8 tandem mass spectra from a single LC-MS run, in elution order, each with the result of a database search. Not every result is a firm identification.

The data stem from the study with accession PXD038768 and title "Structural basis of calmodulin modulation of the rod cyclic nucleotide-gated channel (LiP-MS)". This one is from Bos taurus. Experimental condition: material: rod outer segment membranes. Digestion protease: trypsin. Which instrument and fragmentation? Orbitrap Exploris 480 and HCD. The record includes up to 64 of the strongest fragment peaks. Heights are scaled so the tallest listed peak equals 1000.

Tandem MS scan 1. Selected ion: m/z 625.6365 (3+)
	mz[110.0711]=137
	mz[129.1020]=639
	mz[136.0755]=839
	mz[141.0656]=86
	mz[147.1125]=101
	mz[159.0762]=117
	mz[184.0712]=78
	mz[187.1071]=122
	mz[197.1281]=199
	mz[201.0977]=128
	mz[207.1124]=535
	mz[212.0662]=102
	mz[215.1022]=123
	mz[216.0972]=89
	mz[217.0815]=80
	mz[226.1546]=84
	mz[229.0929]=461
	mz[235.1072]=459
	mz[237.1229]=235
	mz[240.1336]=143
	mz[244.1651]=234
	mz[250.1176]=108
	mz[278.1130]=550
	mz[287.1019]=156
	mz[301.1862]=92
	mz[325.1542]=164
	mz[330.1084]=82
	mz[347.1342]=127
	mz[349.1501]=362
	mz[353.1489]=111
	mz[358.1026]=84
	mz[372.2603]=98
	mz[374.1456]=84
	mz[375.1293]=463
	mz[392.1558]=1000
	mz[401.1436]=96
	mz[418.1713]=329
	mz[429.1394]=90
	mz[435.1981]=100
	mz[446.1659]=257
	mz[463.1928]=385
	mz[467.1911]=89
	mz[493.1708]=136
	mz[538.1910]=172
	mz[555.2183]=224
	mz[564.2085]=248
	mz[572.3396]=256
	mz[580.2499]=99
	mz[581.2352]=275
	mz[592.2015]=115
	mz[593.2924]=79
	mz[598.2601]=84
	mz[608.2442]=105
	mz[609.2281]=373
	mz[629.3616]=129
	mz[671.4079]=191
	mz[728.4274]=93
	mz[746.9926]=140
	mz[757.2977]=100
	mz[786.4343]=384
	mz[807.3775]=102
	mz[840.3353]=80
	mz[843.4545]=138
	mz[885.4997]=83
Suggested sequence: ESK[+57.0215]DEETNVDVAEKPK
Probability: 0.10
Alternative assignments: ESKD[+57.0215]EETNVDVAEKPK (prob. 0.10); ESKDE[+57.0215]ETNVDVAEKPK (prob. 0.05); ESKDEE[+57.0215]TNVDVAEKPK (prob. 0.05); another sequence or form (prob. 0.70)
Localization is not certain.
Assignments, assuming the first: {"y1-H2O": 129.10, "y1": 147.11, "b2": 217.08, "y2-H2O": 226.15, "y2": 244.17, "y3": 372.26, "y5": 572.34, "y6": 671.41, "b6-H2O": 757.30, "y7": 786.43, "y8": 885.50}

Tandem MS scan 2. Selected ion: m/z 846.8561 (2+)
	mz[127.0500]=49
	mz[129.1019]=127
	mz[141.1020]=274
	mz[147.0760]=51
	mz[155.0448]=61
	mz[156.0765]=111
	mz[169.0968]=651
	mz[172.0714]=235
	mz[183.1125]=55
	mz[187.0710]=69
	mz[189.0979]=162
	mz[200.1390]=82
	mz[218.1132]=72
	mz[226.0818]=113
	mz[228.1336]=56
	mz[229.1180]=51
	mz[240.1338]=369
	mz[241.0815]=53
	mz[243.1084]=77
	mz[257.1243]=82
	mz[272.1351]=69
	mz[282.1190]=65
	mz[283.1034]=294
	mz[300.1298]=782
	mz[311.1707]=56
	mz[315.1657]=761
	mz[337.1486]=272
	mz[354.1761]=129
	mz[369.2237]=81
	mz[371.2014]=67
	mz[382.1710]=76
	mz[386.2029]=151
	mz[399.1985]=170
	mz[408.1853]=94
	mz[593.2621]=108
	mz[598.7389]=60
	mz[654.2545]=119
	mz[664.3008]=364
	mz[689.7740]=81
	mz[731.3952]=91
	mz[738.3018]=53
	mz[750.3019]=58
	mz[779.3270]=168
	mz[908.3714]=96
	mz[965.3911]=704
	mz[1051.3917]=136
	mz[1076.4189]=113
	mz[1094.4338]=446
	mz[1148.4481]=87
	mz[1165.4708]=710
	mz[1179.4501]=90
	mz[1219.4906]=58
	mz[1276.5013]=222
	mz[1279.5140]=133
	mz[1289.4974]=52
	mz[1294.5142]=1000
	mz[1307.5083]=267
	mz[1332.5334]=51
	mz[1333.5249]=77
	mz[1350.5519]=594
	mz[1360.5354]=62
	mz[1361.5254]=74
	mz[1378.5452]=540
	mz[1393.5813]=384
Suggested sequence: no peptide assigned

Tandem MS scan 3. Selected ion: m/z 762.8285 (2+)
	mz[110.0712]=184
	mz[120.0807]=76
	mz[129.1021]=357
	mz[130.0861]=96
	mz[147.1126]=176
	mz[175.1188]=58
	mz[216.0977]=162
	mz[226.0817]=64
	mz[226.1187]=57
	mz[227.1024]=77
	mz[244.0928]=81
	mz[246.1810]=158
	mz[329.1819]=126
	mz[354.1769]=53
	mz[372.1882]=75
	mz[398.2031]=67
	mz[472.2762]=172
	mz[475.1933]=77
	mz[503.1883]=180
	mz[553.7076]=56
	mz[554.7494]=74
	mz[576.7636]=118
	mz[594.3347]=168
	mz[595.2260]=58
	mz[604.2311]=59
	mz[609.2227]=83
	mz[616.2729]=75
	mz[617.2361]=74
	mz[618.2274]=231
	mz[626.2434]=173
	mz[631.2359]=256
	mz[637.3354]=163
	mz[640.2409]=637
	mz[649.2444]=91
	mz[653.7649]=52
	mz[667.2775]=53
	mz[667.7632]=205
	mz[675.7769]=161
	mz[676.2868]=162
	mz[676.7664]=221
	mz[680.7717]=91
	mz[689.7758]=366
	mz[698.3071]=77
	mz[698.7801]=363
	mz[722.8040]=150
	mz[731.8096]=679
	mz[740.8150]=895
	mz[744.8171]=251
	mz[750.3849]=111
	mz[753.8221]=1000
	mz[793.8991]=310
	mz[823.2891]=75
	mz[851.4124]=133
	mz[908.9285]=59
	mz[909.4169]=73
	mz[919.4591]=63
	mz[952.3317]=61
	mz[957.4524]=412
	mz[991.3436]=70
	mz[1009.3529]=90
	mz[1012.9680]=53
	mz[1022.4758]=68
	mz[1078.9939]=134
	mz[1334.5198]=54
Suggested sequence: ENEAQAAAETPEVK and a calcium ion in place of two protons (+37.947 Da), position not fixed by the fragments
Probability: 0.60
Alternative assignments: another sequence or form (prob. 0.40)
Assignments: {"y1-H2O": 129.10, "y1-NH3": 130.09, "y1": 147.11, "a2": 216.10, "b2-H2O": 226.08, "b2": 244.09, "y2": 246.18, "y4": 472.28, "y13²⁺": 698.31, "parent-H2O²⁺": 753.82, "b8": 823.29, "b9": 952.33}

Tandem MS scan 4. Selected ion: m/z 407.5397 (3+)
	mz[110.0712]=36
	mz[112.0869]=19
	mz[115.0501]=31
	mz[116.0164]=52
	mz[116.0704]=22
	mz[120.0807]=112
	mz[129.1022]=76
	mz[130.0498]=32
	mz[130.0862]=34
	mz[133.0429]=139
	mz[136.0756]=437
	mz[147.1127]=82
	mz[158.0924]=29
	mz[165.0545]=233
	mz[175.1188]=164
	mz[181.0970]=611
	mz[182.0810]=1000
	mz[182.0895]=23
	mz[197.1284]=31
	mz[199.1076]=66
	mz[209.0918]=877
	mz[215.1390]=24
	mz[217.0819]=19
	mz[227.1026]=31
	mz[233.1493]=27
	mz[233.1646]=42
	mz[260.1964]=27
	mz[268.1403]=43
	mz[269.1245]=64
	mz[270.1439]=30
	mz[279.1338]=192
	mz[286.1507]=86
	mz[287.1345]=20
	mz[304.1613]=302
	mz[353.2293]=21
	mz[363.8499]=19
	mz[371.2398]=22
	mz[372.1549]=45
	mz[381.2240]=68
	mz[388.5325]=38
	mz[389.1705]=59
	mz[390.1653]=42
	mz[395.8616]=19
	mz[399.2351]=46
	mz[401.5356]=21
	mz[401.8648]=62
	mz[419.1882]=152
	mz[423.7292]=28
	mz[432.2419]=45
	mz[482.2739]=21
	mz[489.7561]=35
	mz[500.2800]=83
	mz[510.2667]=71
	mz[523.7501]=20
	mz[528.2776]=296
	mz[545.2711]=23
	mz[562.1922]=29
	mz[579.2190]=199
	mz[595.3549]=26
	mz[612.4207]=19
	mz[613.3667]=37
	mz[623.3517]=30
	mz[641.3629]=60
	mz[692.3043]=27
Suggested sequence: unidentified

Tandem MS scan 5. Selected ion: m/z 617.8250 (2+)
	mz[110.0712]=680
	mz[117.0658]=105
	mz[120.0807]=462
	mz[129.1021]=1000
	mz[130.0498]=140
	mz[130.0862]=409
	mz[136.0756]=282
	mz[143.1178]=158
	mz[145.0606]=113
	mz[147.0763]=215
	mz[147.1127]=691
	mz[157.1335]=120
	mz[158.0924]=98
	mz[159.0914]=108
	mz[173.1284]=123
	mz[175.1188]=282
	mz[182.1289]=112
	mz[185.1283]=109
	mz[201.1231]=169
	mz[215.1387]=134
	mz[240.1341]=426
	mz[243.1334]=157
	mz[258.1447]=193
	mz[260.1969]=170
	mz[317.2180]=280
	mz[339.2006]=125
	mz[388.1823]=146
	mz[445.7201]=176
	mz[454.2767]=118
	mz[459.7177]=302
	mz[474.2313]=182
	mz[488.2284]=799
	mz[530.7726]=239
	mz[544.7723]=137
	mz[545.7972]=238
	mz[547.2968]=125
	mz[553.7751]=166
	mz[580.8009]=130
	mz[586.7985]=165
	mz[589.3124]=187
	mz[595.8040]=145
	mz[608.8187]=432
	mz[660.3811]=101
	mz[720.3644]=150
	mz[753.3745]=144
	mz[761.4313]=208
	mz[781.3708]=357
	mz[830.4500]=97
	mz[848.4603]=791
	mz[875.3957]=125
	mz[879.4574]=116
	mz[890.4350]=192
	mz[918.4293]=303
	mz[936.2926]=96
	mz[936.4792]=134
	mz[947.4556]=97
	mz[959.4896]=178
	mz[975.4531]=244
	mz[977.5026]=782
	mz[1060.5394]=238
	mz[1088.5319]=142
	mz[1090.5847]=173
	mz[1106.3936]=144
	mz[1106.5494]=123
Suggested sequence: no reliable match

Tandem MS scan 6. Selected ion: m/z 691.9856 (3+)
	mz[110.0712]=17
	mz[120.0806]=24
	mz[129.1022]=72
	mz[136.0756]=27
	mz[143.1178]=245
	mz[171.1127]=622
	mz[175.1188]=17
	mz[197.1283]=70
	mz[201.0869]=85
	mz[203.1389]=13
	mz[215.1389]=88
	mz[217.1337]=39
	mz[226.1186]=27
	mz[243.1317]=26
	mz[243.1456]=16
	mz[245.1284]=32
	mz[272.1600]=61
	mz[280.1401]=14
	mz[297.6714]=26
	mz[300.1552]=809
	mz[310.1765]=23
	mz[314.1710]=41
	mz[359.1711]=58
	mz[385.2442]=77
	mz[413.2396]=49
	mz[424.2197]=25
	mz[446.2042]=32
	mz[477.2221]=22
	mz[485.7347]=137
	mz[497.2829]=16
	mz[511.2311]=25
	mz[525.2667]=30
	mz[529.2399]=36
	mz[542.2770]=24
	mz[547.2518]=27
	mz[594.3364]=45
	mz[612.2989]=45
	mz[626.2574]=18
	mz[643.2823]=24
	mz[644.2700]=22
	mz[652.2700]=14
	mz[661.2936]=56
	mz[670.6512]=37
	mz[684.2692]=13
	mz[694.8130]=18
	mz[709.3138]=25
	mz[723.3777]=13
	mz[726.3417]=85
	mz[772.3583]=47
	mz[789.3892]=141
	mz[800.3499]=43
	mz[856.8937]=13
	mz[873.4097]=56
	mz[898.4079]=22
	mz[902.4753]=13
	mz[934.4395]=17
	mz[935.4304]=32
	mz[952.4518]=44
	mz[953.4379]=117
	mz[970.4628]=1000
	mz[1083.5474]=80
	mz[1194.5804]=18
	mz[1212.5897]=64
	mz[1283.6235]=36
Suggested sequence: LTM[+15.9949]LPEC[+57.0215]PEGAGGLPPPQR and a calcium ion in place of two protons (+37.947 Da), position not fixed by the fragments
Probability: 0.40
Alternative assignments: another sequence or form (prob. 0.60)
Assignments: {"y1": 175.12, "b2-H2O": 197.13, "b2": 215.14, "y5²⁺": 297.67, "y4": 497.28, "y5": 594.34, "parent-CH4SO³⁺": 670.65, "y15²⁺": 800.35, "y16²⁺": 856.89}

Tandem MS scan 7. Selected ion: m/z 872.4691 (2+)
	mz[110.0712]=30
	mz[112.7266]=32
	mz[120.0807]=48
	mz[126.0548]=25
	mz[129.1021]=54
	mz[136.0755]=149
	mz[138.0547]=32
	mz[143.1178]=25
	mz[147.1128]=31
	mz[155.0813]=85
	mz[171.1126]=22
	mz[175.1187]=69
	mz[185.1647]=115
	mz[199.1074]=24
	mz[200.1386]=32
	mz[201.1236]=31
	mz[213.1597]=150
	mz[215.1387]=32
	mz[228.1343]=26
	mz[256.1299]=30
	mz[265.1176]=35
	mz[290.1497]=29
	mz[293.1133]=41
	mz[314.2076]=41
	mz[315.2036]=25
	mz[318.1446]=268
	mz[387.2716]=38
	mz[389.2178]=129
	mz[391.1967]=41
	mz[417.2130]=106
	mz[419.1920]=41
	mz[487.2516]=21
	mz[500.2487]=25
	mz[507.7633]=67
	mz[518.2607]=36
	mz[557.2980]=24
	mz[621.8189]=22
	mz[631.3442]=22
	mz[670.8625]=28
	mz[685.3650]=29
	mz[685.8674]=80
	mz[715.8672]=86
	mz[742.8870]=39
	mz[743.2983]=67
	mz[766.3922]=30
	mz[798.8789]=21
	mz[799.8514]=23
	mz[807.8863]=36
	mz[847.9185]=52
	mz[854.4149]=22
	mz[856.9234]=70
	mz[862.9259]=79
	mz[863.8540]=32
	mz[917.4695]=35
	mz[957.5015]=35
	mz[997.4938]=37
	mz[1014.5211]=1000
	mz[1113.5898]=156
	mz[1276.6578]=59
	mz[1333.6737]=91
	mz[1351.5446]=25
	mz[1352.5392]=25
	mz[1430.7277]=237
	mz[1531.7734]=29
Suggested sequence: LVTPGYVPTE[+57.0215]QDVLR
Probability: 0.40
Alternative assignments: LVTPGYVPTEQD[+57.0215]VLR (prob. 0.35); another sequence or form (prob. 0.25)
Localization is not certain.
Assignments, assuming the first: {"imm(Y)": 136.08, "int. PG": 155.08, "int. TP-CO": 171.11, "y1": 175.12, "a2": 185.16, "int. TP": 199.11, "int. VT": 201.12, "b2": 213.16, "int. TPG": 256.13, "b3": 314.21, "int. PGY": 318.14, "y3": 387.27, "int. PGYV": 417.21, "int. TPGY": 419.19, "y8²⁺": 507.76, "y9²⁺": 557.30, "b6": 631.34, "y12²⁺": 715.87, "y13²⁺": 766.39, "y7": 917.47, "y8-NH3": 997.49, "y8": 1014.52, "y9": 1113.59, "y10": 1276.66, "y11": 1333.67, "y12": 1430.73, "y13": 1531.77}

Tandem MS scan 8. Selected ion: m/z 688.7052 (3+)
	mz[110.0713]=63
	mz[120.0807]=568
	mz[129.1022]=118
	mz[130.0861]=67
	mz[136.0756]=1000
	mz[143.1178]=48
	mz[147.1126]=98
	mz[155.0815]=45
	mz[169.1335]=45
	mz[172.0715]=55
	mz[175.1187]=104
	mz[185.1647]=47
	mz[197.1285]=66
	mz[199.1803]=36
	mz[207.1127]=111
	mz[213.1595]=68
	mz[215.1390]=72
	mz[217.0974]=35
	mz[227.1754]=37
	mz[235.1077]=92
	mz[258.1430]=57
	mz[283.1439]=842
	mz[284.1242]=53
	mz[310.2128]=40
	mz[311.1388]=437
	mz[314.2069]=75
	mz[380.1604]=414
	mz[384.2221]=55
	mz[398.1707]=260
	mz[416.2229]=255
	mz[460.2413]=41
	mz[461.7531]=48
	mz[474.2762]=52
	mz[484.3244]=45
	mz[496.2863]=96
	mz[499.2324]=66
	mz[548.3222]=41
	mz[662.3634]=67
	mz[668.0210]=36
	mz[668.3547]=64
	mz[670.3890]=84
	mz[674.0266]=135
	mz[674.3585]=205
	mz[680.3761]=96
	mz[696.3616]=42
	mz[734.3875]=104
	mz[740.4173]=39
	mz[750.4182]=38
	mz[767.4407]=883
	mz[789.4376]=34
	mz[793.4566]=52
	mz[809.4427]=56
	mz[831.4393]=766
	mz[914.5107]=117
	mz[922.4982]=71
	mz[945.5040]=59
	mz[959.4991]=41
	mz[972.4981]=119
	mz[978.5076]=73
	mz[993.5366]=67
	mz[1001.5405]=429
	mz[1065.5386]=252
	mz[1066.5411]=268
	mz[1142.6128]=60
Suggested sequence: REPLPSLEAVYLITPSEK + a sodium ion in place of a proton (+21.982 Da) (site open)
Probability: 0.75
Alternative assignments: another sequence or form (prob. 0.25)
Assignments: {"y1-H2O": 129.10, "y1-NH3": 130.09, "imm(Y)": 136.08, "y1": 147.11, "b8²⁺": 461.75, "b4": 496.29, "b6-H2O": 662.36, "b6": 680.38, "y6": 696.36, "b7": 793.46, "y7": 809.44, "b8": 922.50, "y17-H2O²⁺": 945.50, "b17²⁺": 959.50, "y8": 972.50, "b9": 993.54, "y10": 1142.61}